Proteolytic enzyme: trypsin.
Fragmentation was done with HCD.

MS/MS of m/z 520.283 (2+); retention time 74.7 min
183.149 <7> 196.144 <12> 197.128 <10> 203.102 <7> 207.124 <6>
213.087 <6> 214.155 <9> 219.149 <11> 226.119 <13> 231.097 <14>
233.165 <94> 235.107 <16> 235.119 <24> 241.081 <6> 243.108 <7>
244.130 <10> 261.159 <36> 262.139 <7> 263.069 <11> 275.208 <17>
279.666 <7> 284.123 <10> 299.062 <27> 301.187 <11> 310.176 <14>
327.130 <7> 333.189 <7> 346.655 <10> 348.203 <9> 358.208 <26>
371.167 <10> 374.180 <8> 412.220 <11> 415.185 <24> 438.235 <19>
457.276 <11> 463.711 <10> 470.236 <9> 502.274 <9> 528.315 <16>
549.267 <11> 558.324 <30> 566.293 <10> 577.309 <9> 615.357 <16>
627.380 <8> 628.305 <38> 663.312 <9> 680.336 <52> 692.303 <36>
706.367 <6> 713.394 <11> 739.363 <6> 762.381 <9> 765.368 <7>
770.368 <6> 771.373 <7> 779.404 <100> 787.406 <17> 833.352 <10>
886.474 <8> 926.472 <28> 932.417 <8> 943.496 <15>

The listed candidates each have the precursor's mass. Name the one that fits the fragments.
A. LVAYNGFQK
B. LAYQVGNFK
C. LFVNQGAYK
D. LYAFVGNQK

Choice C, LFVNQGAYK. Ion matches (b and y): 1 for A, 1 for B, 7 for C and 1 for D.

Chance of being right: 99%
Peak annotations:
| m/z | ion |
|---|---|
| 233.165 | a2 |
| 261.159 | b2 |
| 310.176 | y2 |
| 371.167 | internal NQGA |
| 438.235 | y4 |
| 549.267 | y5-NH3 |
| 566.293 | y5 |
| 663.312 | y6-NH3 |
| 680.336 | y6 |
| 762.381 | y7-NH3 |
| 779.404 | y7 |
| 926.472 | y8 |